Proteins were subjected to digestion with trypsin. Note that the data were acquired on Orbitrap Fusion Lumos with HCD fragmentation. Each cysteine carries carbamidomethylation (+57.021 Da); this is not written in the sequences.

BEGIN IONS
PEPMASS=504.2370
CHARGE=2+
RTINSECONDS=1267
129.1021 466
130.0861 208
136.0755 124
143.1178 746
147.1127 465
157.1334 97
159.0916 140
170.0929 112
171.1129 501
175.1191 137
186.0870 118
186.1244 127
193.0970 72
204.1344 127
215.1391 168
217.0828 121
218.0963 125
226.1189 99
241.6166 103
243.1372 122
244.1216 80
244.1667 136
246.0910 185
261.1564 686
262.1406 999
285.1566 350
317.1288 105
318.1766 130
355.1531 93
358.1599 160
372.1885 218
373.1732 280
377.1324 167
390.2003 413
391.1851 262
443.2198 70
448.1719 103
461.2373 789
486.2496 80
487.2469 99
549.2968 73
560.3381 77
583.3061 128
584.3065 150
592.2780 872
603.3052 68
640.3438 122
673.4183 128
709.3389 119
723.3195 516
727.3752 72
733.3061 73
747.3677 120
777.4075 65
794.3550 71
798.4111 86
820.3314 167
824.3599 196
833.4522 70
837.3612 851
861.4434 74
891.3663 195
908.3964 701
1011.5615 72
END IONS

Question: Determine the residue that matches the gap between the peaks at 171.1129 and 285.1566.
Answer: Spacing 114.0437 -> asparagine (N), residue mass 114.0429.

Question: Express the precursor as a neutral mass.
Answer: 1006.459 Da; that is (m/z − 1.00728) times 2.

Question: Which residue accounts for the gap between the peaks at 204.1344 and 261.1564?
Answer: The residue mass of glycine (G) is 57.0215, which matches the gap of 57.0220.

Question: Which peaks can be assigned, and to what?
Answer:
| m/z | ion |
|---|---|
| 147.1127 | y1 +K |
| 204.1344 | y2 +G |
| 261.1564 | y3 +G |
| 390.2003 | y4 +E |
| 461.2373 | y5 +A |
| 592.2780 | y6 +M |
| 723.3195 | y7 +M |
| 837.3612 | y8 +N |
| 908.3964 | y9 +A |
| 171.1129 | b2 +VA |
| 285.1566 | b3 +N |
| 129.1021 | y1-H2O |
| 130.0861 | y1-NH3 |
| 186.1244 | y2-H2O |
| 372.1885 | y4-H2O |
| 373.1732 | y4-NH3 |
| 820.3314 | y8-NH3 |
| 891.3663 | y9-NH3 |
| 143.1178 | a2 |
| 186.0870 | internal AN |
| 218.0963 | internal NM-CO |
| 246.0910 | internal NM |
| 317.1288 | internal ANM |
| 377.1324 | internal NMM |
| 448.1719 | internal ANMM |

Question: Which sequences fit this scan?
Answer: VANMMAEGGK - firm

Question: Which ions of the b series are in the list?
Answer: b2 and b3.